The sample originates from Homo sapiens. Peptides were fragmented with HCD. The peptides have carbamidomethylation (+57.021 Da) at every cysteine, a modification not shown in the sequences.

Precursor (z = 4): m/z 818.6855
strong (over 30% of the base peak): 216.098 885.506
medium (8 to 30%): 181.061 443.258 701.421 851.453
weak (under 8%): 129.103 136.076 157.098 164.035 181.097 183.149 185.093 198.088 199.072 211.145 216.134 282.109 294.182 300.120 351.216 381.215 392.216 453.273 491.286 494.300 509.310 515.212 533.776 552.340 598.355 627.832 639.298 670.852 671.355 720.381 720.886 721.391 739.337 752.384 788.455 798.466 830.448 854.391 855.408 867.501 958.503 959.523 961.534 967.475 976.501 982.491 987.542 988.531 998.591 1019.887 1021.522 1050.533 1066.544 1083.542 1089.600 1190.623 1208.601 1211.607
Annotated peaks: 129.103 -> y1-H2O | 136.076 -> immonium Y | 157.098 -> int PS-CO | 183.149 -> int PL-CO | 185.093 -> int PS | 198.088 -> b2-H2O | 199.072 -> b2-NH3 | 211.145 -> int PL | 216.098 -> b2 | 216.134 -> int SK | 282.109 -> int PSD-H2O | 300.120 -> int PSD | 351.216 -> y7²⁺ | 392.216 -> y4 | 443.258 -> y9²⁺ | 453.273 -> int PLEL | 491.286 -> y5 | 494.300 -> int PSPLV | 515.212 -> b5 | 552.340 -> int PLELV | 639.298 -> int PSDPLE | 701.421 -> y7 | 788.455 -> y8 | 854.391 -> b8 | 867.501 -> y9-H2O | 885.506 -> y9 | 967.475 -> b9 | 998.591 -> y10 | 1066.544 -> b10
Proposed peptide: SQPSDPLELVMTGAYSKPTLSALPSPLVTSGK
How sure: 0.90
PTMs: none | Precursor error: +2.2 ppm | Order not fixed by the main ion series: S1-Q2, P3-D5, P6-E8, M11-A22, P26-L27, T29-K32